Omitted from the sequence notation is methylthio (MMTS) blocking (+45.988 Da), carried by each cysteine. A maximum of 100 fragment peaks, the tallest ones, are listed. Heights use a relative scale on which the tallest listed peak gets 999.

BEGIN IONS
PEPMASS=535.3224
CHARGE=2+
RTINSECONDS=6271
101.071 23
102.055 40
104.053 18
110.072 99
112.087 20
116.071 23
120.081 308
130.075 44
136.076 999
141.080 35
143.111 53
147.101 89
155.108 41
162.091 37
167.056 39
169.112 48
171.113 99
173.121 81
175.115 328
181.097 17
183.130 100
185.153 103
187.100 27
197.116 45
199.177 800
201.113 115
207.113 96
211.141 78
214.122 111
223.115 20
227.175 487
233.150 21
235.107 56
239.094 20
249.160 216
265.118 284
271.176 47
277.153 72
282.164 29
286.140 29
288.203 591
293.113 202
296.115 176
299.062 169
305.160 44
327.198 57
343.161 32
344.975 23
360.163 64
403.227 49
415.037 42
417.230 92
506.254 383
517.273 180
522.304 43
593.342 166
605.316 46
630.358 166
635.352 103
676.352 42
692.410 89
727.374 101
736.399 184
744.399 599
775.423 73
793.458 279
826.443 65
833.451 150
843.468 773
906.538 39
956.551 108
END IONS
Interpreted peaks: 288.20: y2; 403.23: y3; 517.27: y4; 630.36: y5; 744.40: y6; 843.47: y7; 956.55: y8; 227.18: b2; 271.18: y2-NH3; 727.37: y6-NH3; 826.44: y7-NH3; 343.16: internal IND; 112.09: imm(R-NH3)
Top hit: LLVNINDLR (confident, 99%)
Elemental formula: C47H84N14O14; Share of listed intensity explained: 31%; Bonds covered: 7 of 8; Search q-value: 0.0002; Source protein: DNA replication licensing factor MCM3 (MCM3, Q5ZMN2); Protein positions: 48-56; Stretches of unproven order: L8-R9

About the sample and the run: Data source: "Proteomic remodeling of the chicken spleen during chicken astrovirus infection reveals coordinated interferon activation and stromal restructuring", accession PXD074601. The sample derives from Gallus gallus. Protease: trypsin. These spectra were measured on Q Exactive.